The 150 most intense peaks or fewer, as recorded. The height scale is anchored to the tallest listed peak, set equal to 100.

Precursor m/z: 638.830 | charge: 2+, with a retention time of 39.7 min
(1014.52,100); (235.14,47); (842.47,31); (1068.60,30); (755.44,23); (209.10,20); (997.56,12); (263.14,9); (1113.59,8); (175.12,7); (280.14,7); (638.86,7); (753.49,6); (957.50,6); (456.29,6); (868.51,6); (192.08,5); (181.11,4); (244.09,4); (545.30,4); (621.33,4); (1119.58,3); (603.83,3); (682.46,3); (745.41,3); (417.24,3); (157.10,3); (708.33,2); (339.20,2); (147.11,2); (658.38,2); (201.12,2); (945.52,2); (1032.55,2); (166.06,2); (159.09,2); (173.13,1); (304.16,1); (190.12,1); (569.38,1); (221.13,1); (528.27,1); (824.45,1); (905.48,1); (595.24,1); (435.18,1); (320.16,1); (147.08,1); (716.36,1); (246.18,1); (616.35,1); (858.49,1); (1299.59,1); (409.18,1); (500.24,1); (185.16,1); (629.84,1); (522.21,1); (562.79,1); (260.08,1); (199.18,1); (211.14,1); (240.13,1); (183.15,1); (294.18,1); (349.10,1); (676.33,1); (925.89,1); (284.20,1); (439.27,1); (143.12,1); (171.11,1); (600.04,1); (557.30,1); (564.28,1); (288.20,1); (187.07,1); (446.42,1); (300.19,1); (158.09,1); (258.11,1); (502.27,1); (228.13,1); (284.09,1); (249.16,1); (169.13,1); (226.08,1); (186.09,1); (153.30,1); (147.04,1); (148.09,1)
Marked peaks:
m/z 175.12: y1 +R
m/z 304.16: y2 +E
m/z 417.24: y3 +L
m/z 545.30: y4 +Q
m/z 658.38: y5 +L
m/z 755.44: y6 +P
m/z 842.47: y7 +S
m/z 957.50: y8 +D
m/z 1014.52: y9 +G
m/z 1113.59: y10 +V
m/z 557.30: y10^2
m/z 263.14: b2 +YV
m/z 320.16: b3 +G
m/z 435.18: b4 +D
m/z 522.21: b5 +S
m/z 528.27: y4-17
m/z 824.45: y7-18
m/z 235.14: a2
m/z 157.10: int(VG)
m/z 183.15: int(PL-28)
m/z 211.14: int(PL)
m/z 260.08: int(GDS)
m/z 339.20: int(PLQ)
Proposed peptide: YVGDSPLQLER
ID confidence: very strong, 99%
Alternatives: none close
Modified residues: none | Intensity explained: 60% | Backbone bonds with an ion: 10 of 10 | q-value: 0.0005 | Measured neutral mass: 1275.645 Da | Residues whose order the peaks leave open: none

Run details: Sample origin: Arabidopsis thaliana. Proteins were subjected to digestion with trypsin.